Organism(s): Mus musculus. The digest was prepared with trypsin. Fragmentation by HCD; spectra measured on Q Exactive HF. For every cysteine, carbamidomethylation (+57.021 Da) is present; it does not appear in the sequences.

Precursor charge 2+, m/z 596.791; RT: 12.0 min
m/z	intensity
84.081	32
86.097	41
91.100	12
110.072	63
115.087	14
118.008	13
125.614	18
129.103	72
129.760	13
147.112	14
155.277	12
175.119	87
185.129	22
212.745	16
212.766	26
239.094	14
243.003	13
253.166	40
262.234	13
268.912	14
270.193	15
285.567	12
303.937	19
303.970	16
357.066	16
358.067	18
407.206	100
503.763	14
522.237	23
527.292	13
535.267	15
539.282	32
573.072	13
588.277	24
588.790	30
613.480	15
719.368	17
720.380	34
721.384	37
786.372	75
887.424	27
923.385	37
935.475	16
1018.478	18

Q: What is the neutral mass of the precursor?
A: 1191.567 Da = 2 × (m/z − 1.00728).

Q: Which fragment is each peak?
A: {"y3": 407.206, "y1": 175.119, "b7": 786.372, "Imm-L/I": 86.097, "b2-NH3": 253.166, "y8": 923.385, "b8": 887.424, "parent-NH3²⁺": 588.277, "y4": 522.237, "b9": 1018.478, "b2": 270.193}

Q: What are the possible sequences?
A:
#1 IRSNAEDTMR (almost certain, 99%)

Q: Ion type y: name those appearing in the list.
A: y1, y3, y4 and y8.

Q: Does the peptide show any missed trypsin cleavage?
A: 1 left uncut: after R2.

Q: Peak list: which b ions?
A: b2, b7, b8 and b9.

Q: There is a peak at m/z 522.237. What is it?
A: At m/z 522.237 the ion is y4, which denotes the last 4 residues (DTMR), charge 1+.